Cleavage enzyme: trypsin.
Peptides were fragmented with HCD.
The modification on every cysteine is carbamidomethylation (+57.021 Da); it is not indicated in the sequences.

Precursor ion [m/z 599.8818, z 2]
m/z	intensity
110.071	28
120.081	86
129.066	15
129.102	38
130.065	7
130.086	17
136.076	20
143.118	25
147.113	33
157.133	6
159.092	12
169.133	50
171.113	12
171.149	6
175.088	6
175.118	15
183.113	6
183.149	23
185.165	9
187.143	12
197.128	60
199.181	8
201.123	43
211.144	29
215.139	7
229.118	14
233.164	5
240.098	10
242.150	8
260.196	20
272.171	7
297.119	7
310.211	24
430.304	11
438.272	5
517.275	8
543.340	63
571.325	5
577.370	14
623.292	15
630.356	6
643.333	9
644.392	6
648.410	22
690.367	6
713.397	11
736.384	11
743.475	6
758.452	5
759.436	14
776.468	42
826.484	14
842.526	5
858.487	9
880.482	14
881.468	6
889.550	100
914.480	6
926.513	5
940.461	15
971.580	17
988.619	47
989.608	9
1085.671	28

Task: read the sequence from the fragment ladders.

From precursor m/z 599.8818 and charge 2+, the neutral mass comes to 1197.749 Da.

y ions, from the C-terminus, starting at water plus a proton (19.018):
y1 147.113: +128.095 = K
y2 260.196: +113.083 = L/I
y4 430.304: +170.108 = a gap that fits A + V, or G + L/I (order open)
y5 577.370: +147.066 = F
y6 648.410: +71.040 = A
y7 776.468: +128.058 = Q
y8 889.550: +113.082 = L/I
y9 988.619: +99.069 = V
y10 1085.671: +97.052 = P
Subtracting the last y ion from MH+: 113.09 = L/I

b ions: N-terminus first, starting mass one proton (1.007):
b2 211.144: +210.137 = a gap that fits L/I + P (order open)
b3 310.211: +99.067 = V
b? 826.484: +516.273 = a stretch of undetermined residues
From the last b ion to the whole peptide (MH+, less water): 354.26 = a stretch of undetermined residues

Between the cleavages of b 826.484 and y 430.304, by the precursor mass: 57.02 = G
Between the cleavages of b 826.484 and y 260.196, by the precursor mass: 113.08 = L/I

The matched peptide reads IPVIQAFGILK and has a calculated mass of 1197.749 Da. Note that the steps do not separate L from I.

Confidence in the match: 99%
Marked peaks:
mz,ion
120.081,imm F
129.102,y1-H2O
130.086,y1-NH3
143.118,int. GI-CO
147.113,y1
169.133,int. PV-CO
171.113,int. GI
183.149,a2
197.128,int. PV
211.144,b2
242.150,int. IQ
260.196,y2
310.211,b3
430.304,y4
438.272,int. PVIQ
543.340,y10++
577.370,y5
648.410,y6
759.436,y7-NH3
776.468,y7
826.484,b8
889.550,y8
988.619,y9
1085.671,y10